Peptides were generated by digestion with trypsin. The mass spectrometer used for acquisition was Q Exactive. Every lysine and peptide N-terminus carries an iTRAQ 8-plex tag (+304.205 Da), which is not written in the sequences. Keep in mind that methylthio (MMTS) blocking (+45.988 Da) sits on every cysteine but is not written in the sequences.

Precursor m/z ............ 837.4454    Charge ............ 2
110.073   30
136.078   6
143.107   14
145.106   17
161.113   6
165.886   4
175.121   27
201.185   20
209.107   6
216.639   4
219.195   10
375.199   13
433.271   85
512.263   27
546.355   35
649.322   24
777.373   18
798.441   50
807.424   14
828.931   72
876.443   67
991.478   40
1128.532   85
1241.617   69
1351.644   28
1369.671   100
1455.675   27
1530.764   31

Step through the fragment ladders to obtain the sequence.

The precursor is at m/z 837.4454, its charge is 2+, and its neutral mass is 1672.876 Da.

y ladder, read from the C-terminal end, beginning with water plus a proton (19.018):
y1 175.121: +156.103 = R
y3 375.199: +200.078 = a gap consistent with A + E
y4 512.263: +137.064 = H
y5 649.322: +137.059 = H
y6 777.373: +128.051 = Q
y7 876.443: +99.070 = V
y8 991.478: +115.035 = D
y9 1128.532: +137.054 = H
y10 1241.617: +113.085 = L/I
MH+ minus the last y ion: 432.27 = Q with the terminal +304.21

Start at 1.007 (a proton) and follow the b series from the N-terminus:
b1 433.271: +432.264 = Q with the terminal +304.21
b2 546.355: +113.084 = L/I
b4 798.441: +252.086 = a gap consistent with D + H

Reading, N- to C-terminus: QLHDVQHH[200.078]R (unresolved stretches are given as masses). Leu and Ile weigh the same, so both are written L.

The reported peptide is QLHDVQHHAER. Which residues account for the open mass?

AE weighs 200.080, for the gap of 200.078.
Whole peptide: calculated 1672.870 Da, measured 1672.876.

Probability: 99%
Annotated peaks: 110.073 imm. H | 175.121 y1 | 375.199 y3 | 433.271 b1 | 512.263 y4 | 546.355 b2 | 649.322 y5 | 777.373 y6 | 798.441 b4 | 828.931 precursor-NH3(2+) | 876.443 y7 | 991.478 y8 | 1128.532 y9 | 1241.617 y10